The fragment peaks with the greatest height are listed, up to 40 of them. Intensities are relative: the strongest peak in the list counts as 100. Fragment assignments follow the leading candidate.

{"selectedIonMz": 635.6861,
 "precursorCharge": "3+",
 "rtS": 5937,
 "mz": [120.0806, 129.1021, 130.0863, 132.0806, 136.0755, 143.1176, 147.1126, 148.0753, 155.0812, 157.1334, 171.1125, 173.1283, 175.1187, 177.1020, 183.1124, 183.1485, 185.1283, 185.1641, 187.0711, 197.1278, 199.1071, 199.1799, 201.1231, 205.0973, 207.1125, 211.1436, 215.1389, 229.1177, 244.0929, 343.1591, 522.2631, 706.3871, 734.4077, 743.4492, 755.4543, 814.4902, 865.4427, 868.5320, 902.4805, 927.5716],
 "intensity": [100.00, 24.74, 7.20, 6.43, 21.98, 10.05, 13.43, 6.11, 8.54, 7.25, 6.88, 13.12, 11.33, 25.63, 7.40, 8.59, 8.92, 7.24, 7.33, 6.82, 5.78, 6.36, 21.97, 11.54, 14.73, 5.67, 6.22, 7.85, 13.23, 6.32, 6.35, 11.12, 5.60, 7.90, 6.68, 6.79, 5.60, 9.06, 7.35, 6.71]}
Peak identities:
- 129.10: y(1)-H2O
- 130.09: y(1)-NH3
- 147.11: y(1)
- 205.10: b(4)++
- 522.26: b(5)
- 706.39: b(7)
- 902.48: y(8)
Potential peptides:
#1 GHVDILAPTVQ[Deamidated]ELAALEK 65%
#2 GHVDILAPTVQELAALEK via the M+1 peak 5%
#3 none of these 30%
Either deamidation, or the instrument picked a heavier isotope.

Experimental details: The sample was prepared from Homo sapiens. Sample conditions: strain: HEK293T; material: cells; genotype: USP13 overexpression; medium: DMEM with 10% fetal bovine serum; time: 48 h after transfection. Digestion enzyme: trypsin. The mass spectrometer used was Q Exactive, with HCD as the fragmentation method.